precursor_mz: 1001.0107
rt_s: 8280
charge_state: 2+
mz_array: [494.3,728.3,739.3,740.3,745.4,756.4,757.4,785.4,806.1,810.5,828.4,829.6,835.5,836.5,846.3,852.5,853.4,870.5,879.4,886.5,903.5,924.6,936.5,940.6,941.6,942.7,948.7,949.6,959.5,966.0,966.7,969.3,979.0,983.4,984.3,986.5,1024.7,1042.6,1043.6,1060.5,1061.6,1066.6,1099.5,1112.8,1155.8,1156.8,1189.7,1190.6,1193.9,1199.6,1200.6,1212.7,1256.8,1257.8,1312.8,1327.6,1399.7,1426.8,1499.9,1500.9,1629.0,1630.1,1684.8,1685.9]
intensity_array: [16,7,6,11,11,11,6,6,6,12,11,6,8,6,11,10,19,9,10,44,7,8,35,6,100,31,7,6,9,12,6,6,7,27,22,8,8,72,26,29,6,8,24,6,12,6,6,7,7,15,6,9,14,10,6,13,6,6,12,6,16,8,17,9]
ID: (cam)-WEEGGETLTPSLDLVGKI (fair)
Ions assigned: 728.3 b6-NH3, 745.4 b6, 806.1 y16-H2O++, 828.4 b7-H2O, 829.6 b7-H2O 13C, 846.3 b7, 870.5 y17-H2O++, 879.4 y17++, 924.6 y9-NH3, 941.6 y9, 942.7 y9 13C, 959.5 b8, 1024.7 y10-H2O, 1042.6 y10, 1043.6 y10 13C, 1060.5 b9, 1061.6 b9 13C, 1155.8 y11, 1156.8 y11 13C, 1256.8 y12, 1257.8 y12 13C, 1499.9 y15, 1500.9 y15 13C, 1629.0 y16, 1630.1 y16 13C, 1684.8 b15, 1685.9 b15 13C

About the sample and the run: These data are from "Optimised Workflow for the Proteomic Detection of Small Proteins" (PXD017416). Sample organism: Bacillus subtilis subsp. subtilis str. 168. Protease: trypsin. Fragmented using CID. Fragment masses are of low resolution, good to about 0.5 m/z.